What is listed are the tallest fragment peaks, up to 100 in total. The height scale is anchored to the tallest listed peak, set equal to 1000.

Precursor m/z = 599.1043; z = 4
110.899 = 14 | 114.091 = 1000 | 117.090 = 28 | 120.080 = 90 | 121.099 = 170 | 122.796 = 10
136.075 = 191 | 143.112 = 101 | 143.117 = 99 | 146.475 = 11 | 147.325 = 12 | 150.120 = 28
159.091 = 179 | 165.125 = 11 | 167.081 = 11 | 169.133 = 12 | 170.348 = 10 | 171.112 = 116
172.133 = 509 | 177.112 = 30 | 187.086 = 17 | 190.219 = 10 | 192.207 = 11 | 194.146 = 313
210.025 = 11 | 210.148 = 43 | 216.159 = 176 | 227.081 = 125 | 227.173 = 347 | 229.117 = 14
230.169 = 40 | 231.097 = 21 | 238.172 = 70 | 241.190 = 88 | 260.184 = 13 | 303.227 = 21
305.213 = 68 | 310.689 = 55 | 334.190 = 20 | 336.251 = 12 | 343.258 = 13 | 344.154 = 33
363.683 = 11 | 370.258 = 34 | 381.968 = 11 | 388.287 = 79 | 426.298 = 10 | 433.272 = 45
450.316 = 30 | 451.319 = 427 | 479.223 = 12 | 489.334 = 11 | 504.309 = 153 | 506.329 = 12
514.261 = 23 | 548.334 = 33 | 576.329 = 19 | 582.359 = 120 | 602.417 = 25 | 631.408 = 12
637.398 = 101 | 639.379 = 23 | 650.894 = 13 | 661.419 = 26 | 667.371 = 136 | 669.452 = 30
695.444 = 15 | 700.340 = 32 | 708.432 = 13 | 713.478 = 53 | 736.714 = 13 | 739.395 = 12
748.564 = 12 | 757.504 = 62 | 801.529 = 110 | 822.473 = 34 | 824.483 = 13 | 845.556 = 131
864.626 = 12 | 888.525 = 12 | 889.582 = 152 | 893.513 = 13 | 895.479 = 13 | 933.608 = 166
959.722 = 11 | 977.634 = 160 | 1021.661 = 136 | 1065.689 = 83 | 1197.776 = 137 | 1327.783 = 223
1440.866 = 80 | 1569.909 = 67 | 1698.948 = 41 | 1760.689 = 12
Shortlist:
1. (tmtpro)-QAYIDK(tmtpro)LEELMK(tmtpro), near certain, 99%
Modifications: a TMTpro tag on the N-terminus, a TMTpro tag on K6 and a TMTpro tag on K12
Elemental formula: C90[13C]21H184N18[15N]6O30S
Monoisotopic mass: 2392.3858 Da
Cleavages seen: 10 of 11
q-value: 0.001
Protein match: Heat shock protein 105 kDa (Hsph1, Q66HA8)
Organism: Rattus norvegicus
Residues whose order the peaks leave open: I4-D5
Explained peaks: {"451.319": "y1", "1327.783": "b6", "136.075": "immonium Y", "504.309": "b2", "667.371": "b3", "582.359": "y2", "1440.866": "b7", "305.213": "cleaved tag", "1569.909": "b8", "433.272": "b1", "1698.948": "b9", "661.419": "int. IDK(tmtpro)", "639.379": "a3", "695.444": "y3", "824.483": "y4", "895.479": "b5"}

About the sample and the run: The sample is from Rattus norvegicus. Photo-proximity labeling with antibody-conjugated flavin photocatalysts was used in live primary rat neurons to biotinylate and recover proteins near the GluA1 subunit of AMPA receptors. Enriched proteins were quantified by TMT multiplexed proteomics to find interactors, leading to a calcium sensor involved in homeostatic plasticity. The sample: material: primary neurons. Digestion was done with trypsin. Mass spectrometer used: Orbitrap Exploris 480. Multiply charged fragments may be listed at their singly charged m/z, since the data were charge-deconvoluted.